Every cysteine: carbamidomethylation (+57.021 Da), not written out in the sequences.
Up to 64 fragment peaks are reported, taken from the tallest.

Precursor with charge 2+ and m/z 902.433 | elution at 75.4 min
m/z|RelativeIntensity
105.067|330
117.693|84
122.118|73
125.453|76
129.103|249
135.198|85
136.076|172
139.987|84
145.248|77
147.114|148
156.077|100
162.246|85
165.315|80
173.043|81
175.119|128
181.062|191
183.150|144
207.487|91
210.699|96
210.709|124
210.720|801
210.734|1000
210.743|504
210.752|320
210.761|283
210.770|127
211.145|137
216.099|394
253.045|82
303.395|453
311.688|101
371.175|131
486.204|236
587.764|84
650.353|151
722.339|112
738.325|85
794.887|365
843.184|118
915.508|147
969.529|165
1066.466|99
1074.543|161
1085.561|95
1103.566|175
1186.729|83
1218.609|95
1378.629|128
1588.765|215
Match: SQPLCDGMHKNEFLK, 99%
Modifications: only the fixed ones; Formula: C77H122N22O24S2; Backbone bonds with an ion: 6 of 14; Protein: RE40412p (Dmel\CG3420, Q8SYQ8); Protein's organism: Drosophila melanogaster; Observed mass: 1802.851 Da
Annotated peaks: y1+ 147.114 | y5+ 650.353 | y7+ 915.508 | y9+ 1103.566 | y11+ 1378.629 | y13+ 1588.765 | y13++ 794.887 | b2+ 216.099 | y1-H2O+ 129.103 | y9-H2O+ 1085.561 | int PLC 371.175 | int PLCD 486.204

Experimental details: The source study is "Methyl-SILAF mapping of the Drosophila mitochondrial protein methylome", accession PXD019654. The specimen is from Drosophila melanogaster. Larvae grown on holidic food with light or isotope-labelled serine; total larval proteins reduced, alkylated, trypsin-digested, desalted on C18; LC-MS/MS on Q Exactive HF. The peptides come from proteins digested with trypsin. Precursors were fragmented using HCD.